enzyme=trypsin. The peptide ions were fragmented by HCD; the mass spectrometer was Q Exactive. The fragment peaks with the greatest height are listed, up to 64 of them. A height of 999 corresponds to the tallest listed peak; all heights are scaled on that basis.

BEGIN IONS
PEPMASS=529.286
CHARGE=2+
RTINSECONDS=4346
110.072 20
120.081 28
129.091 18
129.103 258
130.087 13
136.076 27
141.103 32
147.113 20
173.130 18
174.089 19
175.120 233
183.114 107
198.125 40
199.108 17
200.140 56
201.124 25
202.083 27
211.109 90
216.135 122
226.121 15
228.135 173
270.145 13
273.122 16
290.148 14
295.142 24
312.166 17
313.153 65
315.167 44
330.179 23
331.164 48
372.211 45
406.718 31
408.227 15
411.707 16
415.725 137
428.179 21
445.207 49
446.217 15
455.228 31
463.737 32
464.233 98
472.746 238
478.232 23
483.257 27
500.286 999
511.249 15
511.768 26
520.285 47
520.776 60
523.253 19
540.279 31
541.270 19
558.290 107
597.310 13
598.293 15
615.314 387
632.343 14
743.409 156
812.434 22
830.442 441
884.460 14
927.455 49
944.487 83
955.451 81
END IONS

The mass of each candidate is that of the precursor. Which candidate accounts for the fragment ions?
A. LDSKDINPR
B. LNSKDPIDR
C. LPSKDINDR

B fits best.

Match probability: 99%
Annotation:
175.120 y1
290.148 y2
500.286 y4
615.314 y5
743.409 y6
372.211 y6++
830.442 y7
415.725 y7++
944.487 y8
472.746 y8++
228.135 b2
315.167 b3
558.290 b5
273.122 y2-NH3
483.257 y4-NH3
598.293 y5-NH3
812.434 y7-H2O
406.718 y7-H2O++
927.455 y8-NH3
463.737 y8-H2O++
464.233 y8-NH3++
211.109 b2-NH3
540.279 b5-H2O
541.270 b5-NH3
200.140 a2
520.285 prec-H2O++
520.776 prec-NH3++
174.089 internal NS-CO
198.125 internal SK-H2O
202.083 internal NS
216.135 internal SK
312.166 internal NSK-H2O
313.153 internal SKD-H2O
330.179 internal NSK
331.164 internal SKD
445.207 internal NSKD